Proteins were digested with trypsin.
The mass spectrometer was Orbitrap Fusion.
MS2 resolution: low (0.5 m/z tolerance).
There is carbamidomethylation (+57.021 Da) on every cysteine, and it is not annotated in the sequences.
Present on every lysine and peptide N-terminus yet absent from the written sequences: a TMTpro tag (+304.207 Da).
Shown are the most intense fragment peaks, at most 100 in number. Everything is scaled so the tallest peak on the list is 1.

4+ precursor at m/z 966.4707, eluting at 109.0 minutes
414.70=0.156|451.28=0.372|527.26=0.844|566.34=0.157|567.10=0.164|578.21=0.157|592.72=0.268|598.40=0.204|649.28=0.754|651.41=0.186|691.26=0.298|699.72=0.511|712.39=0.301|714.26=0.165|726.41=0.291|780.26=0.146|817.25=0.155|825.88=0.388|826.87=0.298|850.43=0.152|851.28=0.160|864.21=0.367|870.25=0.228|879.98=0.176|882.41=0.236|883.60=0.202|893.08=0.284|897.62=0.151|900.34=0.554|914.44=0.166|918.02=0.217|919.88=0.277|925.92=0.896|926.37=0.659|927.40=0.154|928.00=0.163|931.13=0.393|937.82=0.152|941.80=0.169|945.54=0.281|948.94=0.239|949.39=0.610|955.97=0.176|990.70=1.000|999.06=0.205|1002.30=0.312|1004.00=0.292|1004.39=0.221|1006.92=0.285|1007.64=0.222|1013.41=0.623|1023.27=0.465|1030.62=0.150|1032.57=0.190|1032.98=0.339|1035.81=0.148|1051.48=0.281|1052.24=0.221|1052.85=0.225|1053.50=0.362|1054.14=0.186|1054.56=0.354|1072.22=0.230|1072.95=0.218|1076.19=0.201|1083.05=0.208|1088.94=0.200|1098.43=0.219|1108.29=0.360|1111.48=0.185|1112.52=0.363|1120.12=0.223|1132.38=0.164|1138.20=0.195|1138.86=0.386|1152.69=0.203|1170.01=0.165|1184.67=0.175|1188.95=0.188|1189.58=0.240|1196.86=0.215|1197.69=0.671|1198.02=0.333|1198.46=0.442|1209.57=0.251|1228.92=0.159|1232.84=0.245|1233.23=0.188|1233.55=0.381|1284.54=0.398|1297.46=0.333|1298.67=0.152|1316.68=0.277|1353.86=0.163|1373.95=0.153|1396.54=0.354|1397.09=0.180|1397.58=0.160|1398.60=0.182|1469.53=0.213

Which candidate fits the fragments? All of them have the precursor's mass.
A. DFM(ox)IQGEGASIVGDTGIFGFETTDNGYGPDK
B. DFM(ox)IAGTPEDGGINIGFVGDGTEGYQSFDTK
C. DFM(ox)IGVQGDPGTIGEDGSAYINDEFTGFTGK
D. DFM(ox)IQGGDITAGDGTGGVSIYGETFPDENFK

D, which is DFM(ox)IQGGDITAGDGTGGVSIYGETFPDENFK.

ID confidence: near certain
Peaks accounted for: 925.92 [y13²⁺]; 527.26 [y6²⁺]; 1197.69 [y20²⁺]; 900.34 [b15²⁺]; 825.88 [y11²⁺]; 1233.55 [y21²⁺]; 451.28 [y1]; 1053.50 [y6]; 1032.98 [y16²⁺]; 1297.46 [b9]; 712.39 [y3]; 1004.00 [y15²⁺]; 1006.92 [b18²⁺]; 1051.48 [b7-H2O]; 1083.05 [y17²⁺]; 598.40 [y2]; 1111.48 [y18²⁺]; 1398.60 [b10]; 1184.67 [b8]; 714.26 [b3]